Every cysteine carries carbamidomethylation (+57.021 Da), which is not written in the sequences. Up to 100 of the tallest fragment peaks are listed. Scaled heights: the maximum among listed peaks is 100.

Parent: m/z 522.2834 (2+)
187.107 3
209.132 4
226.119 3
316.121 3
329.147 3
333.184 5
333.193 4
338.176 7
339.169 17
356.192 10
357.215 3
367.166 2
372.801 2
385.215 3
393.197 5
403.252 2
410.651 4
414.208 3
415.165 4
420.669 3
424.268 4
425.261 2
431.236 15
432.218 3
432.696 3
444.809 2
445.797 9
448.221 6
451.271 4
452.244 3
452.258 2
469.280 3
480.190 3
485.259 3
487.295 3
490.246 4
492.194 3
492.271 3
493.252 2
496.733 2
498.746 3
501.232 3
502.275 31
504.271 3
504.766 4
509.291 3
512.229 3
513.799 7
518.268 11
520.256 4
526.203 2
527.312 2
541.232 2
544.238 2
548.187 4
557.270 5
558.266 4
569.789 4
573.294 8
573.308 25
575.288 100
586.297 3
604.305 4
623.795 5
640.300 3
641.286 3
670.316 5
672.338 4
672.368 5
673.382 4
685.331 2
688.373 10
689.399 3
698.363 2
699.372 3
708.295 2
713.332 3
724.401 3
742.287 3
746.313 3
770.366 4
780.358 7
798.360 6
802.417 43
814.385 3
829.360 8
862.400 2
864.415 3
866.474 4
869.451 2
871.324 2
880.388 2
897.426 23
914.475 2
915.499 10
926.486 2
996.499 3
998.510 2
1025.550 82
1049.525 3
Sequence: QINIGGQGTR
ID confidence: almost certain
Modifications: none | Elemental formula: C42H74N16O15 | Precursor mass error: +0.3 ppm | Intensity explained: 32% | Bonds covered: 7 of 9 | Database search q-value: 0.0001 | Organism: Brucella abortus | Precursor neutral mass: 1042.552 Da | Order taken from the database: G6-Q7, G8-T9
Labelled peaks:
y6: 575.288
y8: 802.417
b3-NH3: 339.169
y5: 518.268
b3: 356.192
y7: 688.373
y9: 915.499
y8-NH3++: 393.197
y3: 333.184
y6-NH3: 558.266
b4: 469.280
b9: 869.451

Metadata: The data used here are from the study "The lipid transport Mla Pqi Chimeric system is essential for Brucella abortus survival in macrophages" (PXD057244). Origin (species): Brucella abortus. Sample conditions: material: cell lysate; extract: Strep-tag affinity pull-down of MpcA (MagStrep XT beads). Protein cleavage by trypsin. Which instrument? timsTOF Pro.